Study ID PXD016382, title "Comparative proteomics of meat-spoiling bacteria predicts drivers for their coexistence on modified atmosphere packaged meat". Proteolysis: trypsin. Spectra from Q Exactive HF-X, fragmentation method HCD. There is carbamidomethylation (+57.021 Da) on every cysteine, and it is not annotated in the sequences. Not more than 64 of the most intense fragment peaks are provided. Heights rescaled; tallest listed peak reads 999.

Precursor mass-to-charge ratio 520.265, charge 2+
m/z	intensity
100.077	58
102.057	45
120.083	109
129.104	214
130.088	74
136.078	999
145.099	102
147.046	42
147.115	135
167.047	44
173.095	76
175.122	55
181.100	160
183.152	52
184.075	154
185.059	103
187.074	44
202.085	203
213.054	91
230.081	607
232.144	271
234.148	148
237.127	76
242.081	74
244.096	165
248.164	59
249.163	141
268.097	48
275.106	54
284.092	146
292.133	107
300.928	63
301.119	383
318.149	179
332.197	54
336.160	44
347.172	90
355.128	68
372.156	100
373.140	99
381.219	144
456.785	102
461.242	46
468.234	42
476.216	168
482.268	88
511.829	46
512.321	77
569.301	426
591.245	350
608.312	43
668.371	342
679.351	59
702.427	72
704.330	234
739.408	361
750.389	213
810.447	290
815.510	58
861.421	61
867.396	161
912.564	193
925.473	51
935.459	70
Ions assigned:
* 147.115 = y1 +K
* 234.148 = y2 +S
* 381.219 = y3 +F
* 482.268 = y4 +T
* 569.301 = y5 +S
* 668.371 = y6 +V
* 739.408 = y7 +A
* 810.447 = y8 +A
* 925.473 = y9 +D
* 230.081 = b2 +ND
* 301.119 = b3 +A
* 372.156 = b4 +A
* 129.104 = y1-H2O
* 130.088 = y1-NH3
* 213.054 = b2-NH3
* 284.092 = b3-NH3
* 355.128 = b4-NH3
* 202.085 = a2
* 318.149 = internal-STF-H2O
* 336.160 = internal-STF
* 120.083 = imm(F)
Rank 1: NDAAVSTFSK, probability 99%
Theoretical neutral mass: 1038.4982 Da | Matched intensity: 45% | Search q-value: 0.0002 | Taxon: Brochothrix thermosphacta | Order not fixed by the main ion series: none
Apparently also in the isolation window: YQAAFENAK, 2+, precursor 521.26. Ions: b2 292.133, y3 332.197, y4 461.242, y5 608.312, y6 679.351, y7 750.389